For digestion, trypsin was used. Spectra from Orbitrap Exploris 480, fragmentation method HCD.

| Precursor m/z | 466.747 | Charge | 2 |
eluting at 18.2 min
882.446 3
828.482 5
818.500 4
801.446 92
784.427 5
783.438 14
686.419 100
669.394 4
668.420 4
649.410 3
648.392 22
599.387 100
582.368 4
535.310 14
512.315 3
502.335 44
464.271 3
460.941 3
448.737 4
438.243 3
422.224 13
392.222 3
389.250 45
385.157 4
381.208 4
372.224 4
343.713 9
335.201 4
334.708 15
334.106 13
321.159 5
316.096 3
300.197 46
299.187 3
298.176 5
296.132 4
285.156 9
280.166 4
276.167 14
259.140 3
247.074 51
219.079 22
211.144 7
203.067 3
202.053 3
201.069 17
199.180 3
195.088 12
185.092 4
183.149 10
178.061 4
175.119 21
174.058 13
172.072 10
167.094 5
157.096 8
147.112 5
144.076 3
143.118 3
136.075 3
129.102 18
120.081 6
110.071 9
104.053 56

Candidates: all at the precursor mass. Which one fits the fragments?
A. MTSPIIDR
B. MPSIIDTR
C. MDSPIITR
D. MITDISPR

C fits best.

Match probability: 0.99
Explained peaks:
y6 686.42
y5 599.39
y7 801.45
immonium M 104.05
b2 247.07
y5(2+) 300.20
y3 389.25
y4 502.34
a2 219.08
y1 175.12
y6-H2O(2+) 334.71
y2 276.17
y7-H2O 783.44
b3 334.11
internal-PI-CO 183.15
y6(2+) 343.71
internal-SP-CO 157.10
internal-PI 211.14
y7-NH3 784.43
internal-SPI 298.18
internal-SP 185.09
y6-NH3(2+) 335.20
y6-NH3 669.39
internal-SPI-H2O 280.17
y3-NH3 372.22
internal-DS 203.07
y2-NH3 259.14
y7-H2O(2+) 392.22
b3-H2O 316.10
Likely co-fragmented peptide: NGLLISSTK, 2+, precursor 466.77. Ions: y1 147.11, b2 172.07, b3 285.16, y4 422.22, y5 535.31, y6 648.39, y8 818.50